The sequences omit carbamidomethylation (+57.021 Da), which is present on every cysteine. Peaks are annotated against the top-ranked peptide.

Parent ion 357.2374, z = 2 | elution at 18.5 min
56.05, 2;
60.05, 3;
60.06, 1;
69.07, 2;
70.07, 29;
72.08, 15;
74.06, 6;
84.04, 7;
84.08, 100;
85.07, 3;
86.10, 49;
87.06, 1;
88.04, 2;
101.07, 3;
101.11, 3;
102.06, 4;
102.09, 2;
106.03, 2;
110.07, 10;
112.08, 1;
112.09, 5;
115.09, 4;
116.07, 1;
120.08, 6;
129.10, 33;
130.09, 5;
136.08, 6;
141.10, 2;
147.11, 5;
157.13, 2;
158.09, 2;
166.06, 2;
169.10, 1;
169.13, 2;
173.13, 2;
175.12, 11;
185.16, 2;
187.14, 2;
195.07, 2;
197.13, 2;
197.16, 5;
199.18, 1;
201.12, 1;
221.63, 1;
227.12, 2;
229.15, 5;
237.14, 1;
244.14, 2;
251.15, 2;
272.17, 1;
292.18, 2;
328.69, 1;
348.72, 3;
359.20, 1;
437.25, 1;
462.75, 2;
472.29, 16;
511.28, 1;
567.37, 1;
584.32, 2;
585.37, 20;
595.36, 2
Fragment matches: no assignments
Top hit: not identified
Precursor neutral mass: 712.460 Da

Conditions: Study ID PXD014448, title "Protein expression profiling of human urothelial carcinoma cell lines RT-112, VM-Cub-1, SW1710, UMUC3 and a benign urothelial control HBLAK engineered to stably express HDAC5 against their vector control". The analysed material came from Homo sapiens. Experimental condition: strain: UM-UC-3; material: cultured cells; genotype: empty vector control; health: urothelial carcinoma; medium: DMEM GlutaMAX with 10% fetal calf serum. The protease here was trypsin. Run on Q Exactive, fragmented with HCD.